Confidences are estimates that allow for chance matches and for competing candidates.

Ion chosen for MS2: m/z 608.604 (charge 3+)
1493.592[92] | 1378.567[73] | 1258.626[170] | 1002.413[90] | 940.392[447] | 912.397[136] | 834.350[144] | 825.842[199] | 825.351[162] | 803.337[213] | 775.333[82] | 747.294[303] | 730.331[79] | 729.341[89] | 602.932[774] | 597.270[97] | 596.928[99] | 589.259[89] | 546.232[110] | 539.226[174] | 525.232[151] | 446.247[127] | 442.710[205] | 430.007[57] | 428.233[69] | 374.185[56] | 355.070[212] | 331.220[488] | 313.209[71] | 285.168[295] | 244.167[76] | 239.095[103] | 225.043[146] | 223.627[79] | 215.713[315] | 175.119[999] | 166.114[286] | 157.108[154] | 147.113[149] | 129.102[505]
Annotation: {"175.119": "y1", "331.220": "y2", "166.114": "y2++", "446.247": "y3", "223.627": "y3++", "374.185": "y5++", "442.710": "y6++", "834.350": "y12++", "546.232": "b4", "803.337": "b6", "940.392": "b7", "539.226": "b8++", "1378.567": "b10", "1493.592": "b11", "747.294": "b11++", "825.351": "b12++", "157.108": "y1-H2O", "313.209": "y2-H2O", "428.233": "y3-H2O", "729.341": "y5-H2O", "730.331": "y5-NH3", "825.842": "y12-NH3++", "602.932": "prec-NH3+++", "912.397": "prec++"}
Candidate: RMEEEQHHWDDRR
Confidence: high
Other possibilities: nothing close
Mods: none
Elemental formula: C74H110N28O25S
Calculated mass: 1822.7918 Da
Cleavages seen: 8 of 12
Protein: Zinc finger RNA-binding protein (Zfr, O88532)
Protein positions: 670-682
Organism: Mus musculus
Measured neutral mass: 1822.790 Da
Residues whose order the peaks leave open: M2-E4, E5-Q6, W9-D10

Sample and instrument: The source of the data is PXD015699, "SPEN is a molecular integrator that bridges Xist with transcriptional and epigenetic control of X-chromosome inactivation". The biological material was derived from Mus musculus. Sample conditions: material: nuclear extract; extract: GFP-trap immunoprecipitate. Proteolytic enzyme: trypsin. Precursors were fragmented using HCD; instrument: Q Exactive HF-X.